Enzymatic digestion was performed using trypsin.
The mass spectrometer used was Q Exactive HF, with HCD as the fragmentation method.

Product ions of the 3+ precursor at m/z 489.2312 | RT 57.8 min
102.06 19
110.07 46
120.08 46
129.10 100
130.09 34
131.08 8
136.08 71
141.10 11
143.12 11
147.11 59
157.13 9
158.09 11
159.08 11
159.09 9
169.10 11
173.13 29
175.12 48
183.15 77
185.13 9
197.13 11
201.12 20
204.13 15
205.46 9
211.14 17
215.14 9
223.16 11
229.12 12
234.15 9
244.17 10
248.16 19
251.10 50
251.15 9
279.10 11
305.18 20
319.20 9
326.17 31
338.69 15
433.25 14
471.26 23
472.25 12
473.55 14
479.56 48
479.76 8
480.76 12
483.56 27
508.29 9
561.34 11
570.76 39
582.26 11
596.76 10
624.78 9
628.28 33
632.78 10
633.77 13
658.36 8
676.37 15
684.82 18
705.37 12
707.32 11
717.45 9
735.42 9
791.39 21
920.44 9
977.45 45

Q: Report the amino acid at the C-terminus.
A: Lysine (K).

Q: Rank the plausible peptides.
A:
- PLDYGEDDKNATK (confident)

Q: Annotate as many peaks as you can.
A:
ion	m/z
y1	147.11
y2	248.16
y3	319.20
y4	433.25
y5	561.34
y6	676.37
y6^2+	338.69
y7	791.39
y8	920.44
y9	977.45
y10^2+	570.76
y11^2+	628.28
y12^2+	684.82
b2	211.14
b3	326.17
y1-H2O	129.10
y1-NH3	130.09
a2	183.15
prec-NH3^3+	483.56
internal LD-CO	201.12
internal LD	229.12
internal DY-CO	251.10
internal DY	279.10
imm. E	102.06
imm. Y	136.08

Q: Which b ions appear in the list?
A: b2 and b3.

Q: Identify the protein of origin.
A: RNA-binding protein 25 (RBM25, P49756), residues 714 to 726.

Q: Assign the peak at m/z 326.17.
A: That peak, m/z 326.17, is b3: the first 3 residues (PLD), charge 1+.

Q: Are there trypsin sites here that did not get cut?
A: 1 altogether: after K9.